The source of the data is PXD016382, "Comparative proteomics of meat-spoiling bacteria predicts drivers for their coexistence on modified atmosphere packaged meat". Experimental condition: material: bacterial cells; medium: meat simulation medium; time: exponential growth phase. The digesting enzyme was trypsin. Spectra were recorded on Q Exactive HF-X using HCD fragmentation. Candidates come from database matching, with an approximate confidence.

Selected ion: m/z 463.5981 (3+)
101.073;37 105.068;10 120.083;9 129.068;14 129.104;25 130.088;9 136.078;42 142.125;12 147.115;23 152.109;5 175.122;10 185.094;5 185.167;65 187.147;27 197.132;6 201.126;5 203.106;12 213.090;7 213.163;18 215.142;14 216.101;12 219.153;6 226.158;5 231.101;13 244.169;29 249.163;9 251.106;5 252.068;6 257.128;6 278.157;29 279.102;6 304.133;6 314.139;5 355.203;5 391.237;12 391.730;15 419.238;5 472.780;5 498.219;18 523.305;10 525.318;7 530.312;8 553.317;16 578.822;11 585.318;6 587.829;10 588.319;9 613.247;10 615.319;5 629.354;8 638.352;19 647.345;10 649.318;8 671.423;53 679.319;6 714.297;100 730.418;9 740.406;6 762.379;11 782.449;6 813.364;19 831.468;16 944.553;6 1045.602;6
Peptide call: LTETLTTQKEPK, probability 99%
Mods: none; Theoretical neutral mass: 1387.7559 Da; Precursor mass error: +11.9 ppm; Intensity explained: 30%; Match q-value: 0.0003; Precursor neutral mass: 1387.772 Da; Order not fixed by the main ion series: T7-E10
Peak annotations: {"immonium Q": 101.073, "y2": 244.169, "a2": 187.147, "y1-H2O": 129.104, "y1": 147.115, "y11^2+": 638.352, "y7": 831.468, "b2": 215.142, "y10-H2O^2+": 578.822, "y10^2+": 587.829, "y9^2+": 523.305, "y1-NH3": 130.088, "y6": 730.418, "y9": 1045.602, "b2-H2O": 197.132, "y8": 944.553, "y3-H2O": 355.203, "y8^2+": 472.780, "y2-H2O": 226.158}
Looks chimeric with: IVTDC[Carbamidomethyl]YR/2 at m/z 463.73, with y1 175.122, b2 213.163, y3 498.219, y4 613.247, y5 714.297, y6 813.364